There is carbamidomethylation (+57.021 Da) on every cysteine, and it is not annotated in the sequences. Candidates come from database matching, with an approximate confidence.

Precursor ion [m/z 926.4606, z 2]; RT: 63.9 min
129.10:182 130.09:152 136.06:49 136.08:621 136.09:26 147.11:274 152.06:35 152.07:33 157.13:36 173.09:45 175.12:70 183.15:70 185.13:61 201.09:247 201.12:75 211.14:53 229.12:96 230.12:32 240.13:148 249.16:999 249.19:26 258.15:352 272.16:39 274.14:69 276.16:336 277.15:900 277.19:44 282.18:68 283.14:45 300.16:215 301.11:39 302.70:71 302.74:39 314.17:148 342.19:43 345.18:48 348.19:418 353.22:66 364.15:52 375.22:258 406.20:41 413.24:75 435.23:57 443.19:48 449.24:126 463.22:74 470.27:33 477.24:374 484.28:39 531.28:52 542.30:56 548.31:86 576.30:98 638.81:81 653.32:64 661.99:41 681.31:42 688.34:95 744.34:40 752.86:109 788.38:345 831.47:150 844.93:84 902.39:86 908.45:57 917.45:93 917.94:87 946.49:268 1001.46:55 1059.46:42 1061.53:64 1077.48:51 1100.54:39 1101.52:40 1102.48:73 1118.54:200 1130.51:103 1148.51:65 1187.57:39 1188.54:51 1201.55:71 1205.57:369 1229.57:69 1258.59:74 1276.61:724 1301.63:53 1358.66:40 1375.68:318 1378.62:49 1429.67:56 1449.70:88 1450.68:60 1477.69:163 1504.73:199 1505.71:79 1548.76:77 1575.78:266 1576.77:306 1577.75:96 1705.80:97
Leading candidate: YLAEVASGDDRNSVVEK (99%)
Elemental formula: C78H126N22O30 | Monoisotopic mass: 1850.9010 Da | Precursor error: +3.0 ppm | Cleavages seen: 14 of 16 | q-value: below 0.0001 | From protein: 14-3-3-like protein 2 (ftt-2, Q20655) | Organism: Caenorhabditis elegans | Precursor neutral mass: 1850.907 Da
Marked peaks:
y1 147.11
y2 276.16
y3 375.22
y7 831.47
y8 946.49
y9 1061.53
y10 1118.54
y11 1205.57
y12 1276.61
y12(2+) 638.81
y13 1375.68
y13(2+) 688.34
y14 1504.73
y14(2+) 752.86
y15 1575.78
y15(2+) 788.38
y16(2+) 844.93
b2 277.15
b3 348.19
b4 477.24
b5 576.30
b13 1378.62
b14 1477.69
b15 1576.77
b16 1705.80
y1-H2O 129.10
y1-NH3 130.09
y2-H2O 258.15
y10-H2O 1100.54
y10-NH3 1101.52
y11-H2O 1187.57
y11-NH3 1188.54
y12-H2O 1258.59
y13-NH3 1358.66
y14-NH3(2+) 744.34
a2 249.16
a4 449.24
a14 1449.70
a15 1548.76
precursor-H2O(2+) 917.45
precursor-NH3(2+) 917.94
internal LA-CO 157.13
internal AE-CO 173.09
internal LA 185.13
internal AE 201.09
internal EV-CO 201.12
internal EV 229.12
internal AEV 300.16
internal LAE 314.17
internal LAEV 413.24
immonium Y 136.08

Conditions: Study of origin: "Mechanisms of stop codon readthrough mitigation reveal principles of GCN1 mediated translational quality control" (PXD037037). Organisms in this study: Caenorhabditis elegans and Homo sapiens. Digestion protease: trypsin. Spectra were recorded on Q Exactive HF using HCD fragmentation.